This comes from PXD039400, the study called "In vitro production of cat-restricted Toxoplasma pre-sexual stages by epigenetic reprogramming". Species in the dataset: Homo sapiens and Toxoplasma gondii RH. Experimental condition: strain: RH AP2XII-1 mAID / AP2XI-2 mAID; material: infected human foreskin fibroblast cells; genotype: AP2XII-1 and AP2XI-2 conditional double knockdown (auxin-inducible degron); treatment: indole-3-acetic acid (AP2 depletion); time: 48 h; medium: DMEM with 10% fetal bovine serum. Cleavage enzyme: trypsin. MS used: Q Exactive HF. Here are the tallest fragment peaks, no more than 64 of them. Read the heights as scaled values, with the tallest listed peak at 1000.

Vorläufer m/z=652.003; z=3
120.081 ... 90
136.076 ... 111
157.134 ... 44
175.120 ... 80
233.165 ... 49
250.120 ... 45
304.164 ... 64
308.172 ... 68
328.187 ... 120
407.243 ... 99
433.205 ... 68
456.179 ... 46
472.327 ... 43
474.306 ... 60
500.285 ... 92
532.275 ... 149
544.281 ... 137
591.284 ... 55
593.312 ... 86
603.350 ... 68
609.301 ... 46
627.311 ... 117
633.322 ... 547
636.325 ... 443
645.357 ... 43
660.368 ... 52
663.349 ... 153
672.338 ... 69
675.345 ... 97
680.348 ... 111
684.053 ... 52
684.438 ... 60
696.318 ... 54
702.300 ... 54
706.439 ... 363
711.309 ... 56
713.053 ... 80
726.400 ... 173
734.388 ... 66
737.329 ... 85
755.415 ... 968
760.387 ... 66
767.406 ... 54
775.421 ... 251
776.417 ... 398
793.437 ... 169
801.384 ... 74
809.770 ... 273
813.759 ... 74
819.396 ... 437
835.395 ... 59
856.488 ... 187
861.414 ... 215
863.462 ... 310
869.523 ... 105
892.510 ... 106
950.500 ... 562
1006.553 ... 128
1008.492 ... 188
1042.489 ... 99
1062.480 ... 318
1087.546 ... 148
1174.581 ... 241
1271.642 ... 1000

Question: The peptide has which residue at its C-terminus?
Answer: Arginine, R.

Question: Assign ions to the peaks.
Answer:
ion	m/z
y1 +R	175.120
y2 +E	304.164
y3 +E	433.205
y4 +V	532.275
y5 +T	633.322
y6 +W	819.396
y8 +NE	1062.480
b3 +AVH	308.172
b4 +V	407.243
b5 +W	593.312
b6 +S	680.348
b7 +L	793.437
b8 +V	892.510
b9 +N	1006.553
y6-H2O	801.384
y11-H2O 2+	672.338
b7-H2O	775.421

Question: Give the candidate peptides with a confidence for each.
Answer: {"AVHVWSLVNEWTVEER": "99%"}

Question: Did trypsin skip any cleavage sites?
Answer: No missed cleavages.